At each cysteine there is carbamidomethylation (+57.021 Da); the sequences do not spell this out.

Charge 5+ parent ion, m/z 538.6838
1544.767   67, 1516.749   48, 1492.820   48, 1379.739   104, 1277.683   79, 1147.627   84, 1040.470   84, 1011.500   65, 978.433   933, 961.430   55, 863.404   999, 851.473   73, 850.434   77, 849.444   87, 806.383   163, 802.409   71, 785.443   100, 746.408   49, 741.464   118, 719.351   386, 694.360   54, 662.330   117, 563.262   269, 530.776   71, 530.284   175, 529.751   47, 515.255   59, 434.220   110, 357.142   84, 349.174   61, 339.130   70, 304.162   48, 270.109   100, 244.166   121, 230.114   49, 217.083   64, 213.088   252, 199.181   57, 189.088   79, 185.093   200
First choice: SEATKPAQGQGAALTVGEHDPELVKR
P(correct): 0.60
Labelled peaks: 741.464 -> y6 | 1379.739 -> y12 | 270.109 -> b3-H2O | 189.088 -> a2 | 217.083 -> b2 | 1492.820 -> y13

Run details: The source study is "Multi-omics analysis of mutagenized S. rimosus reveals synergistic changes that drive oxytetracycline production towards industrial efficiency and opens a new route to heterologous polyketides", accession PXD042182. The sample was taken from Streptomyces rimosus subsp. rimosus. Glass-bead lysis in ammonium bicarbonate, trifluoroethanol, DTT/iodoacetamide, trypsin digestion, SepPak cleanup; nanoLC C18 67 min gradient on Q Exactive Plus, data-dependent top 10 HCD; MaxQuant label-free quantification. The sample: material: cells. Protease for the digest: trypsin. Fragment m/z values are singly charged equivalents where a charge could be assigned, and as recorded otherwise.